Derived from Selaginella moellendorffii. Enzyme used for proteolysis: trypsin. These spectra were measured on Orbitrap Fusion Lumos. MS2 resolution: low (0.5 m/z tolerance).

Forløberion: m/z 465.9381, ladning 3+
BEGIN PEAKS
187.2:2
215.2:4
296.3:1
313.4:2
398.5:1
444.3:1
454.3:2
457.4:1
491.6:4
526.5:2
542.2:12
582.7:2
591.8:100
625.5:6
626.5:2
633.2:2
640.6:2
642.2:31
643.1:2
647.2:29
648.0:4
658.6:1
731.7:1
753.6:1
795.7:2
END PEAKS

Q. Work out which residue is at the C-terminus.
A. Residue: lysine (K).

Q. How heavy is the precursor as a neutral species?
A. M = (m/z − 1.00728) × 3 = 1394.792 Da.

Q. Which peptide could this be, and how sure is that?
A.
#1 LTVTWGIVEHLK, probability 99%

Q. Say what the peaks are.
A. y4 = 526.5, y7 = 795.7, y9^2+ = 542.2, y10^2+ = 591.8, y11^2+ = 642.2, b2 = 215.2, b6 = 658.6, y10-H2O^2+ = 582.7, y11-H2O^2+ = 633.2, b6-H2O = 640.6, a2 = 187.2

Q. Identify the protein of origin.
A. oligopeptidase A (SELMODRAFT_439159, D8R0T9), residues 70 to 81; number of other genes with the same peptide: 1.

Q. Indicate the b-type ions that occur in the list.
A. b2 and b6.

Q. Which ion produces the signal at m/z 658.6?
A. Ion: b6. m/z: 658.6. Corresponds to the first 6 residues (LTVTWG), charge 1+.

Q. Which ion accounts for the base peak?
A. The identity of the m/z 591.8 peak is y10^2+: the last 10 residues (VTWGIVEHLK), charge 2+.